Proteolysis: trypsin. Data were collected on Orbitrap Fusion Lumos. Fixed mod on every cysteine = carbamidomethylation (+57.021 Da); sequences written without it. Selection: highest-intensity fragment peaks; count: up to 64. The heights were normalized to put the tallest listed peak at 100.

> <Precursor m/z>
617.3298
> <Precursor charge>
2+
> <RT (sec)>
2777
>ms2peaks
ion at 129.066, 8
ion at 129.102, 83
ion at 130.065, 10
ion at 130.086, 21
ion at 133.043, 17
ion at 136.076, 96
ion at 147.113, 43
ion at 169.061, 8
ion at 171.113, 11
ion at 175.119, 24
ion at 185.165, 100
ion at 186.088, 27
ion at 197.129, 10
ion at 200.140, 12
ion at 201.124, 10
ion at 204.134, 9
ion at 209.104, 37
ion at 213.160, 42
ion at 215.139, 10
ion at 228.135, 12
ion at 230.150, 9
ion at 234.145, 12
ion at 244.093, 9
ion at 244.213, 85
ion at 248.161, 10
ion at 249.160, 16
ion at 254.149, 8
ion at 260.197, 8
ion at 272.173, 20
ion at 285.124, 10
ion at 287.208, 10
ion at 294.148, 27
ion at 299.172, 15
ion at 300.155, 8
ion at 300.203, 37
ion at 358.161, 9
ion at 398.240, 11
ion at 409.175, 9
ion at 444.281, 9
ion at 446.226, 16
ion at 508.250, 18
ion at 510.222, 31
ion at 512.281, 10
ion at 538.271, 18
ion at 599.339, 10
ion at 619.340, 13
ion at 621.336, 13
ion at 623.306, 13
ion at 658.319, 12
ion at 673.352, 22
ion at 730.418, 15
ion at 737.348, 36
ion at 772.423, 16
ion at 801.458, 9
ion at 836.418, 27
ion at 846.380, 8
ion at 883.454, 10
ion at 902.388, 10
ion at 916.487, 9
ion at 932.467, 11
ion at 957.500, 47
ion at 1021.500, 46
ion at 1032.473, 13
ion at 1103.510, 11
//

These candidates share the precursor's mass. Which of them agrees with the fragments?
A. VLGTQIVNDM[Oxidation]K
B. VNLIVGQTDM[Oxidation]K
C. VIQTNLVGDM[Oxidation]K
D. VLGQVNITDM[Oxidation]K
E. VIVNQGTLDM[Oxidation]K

Choose D, VLGQVNITDM[Oxidation]K.

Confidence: 99%
What each peak is:
ion	m/z
a2	185.17
y1-H2O	129.10
y9-CH4SO	957.50
y9	1021.50
y1	147.11
b2	213.16
y6	737.35
y4	510.22
y2	294.15
y7	836.42
y6-CH4SO	673.35
y1-NH3	130.09
y7-CH4SO	772.42
y4-CH4SO	446.23
internal LGQ	299.17
y5	623.31
b4	398.24
y3	409.18
y2-CH4SO	230.15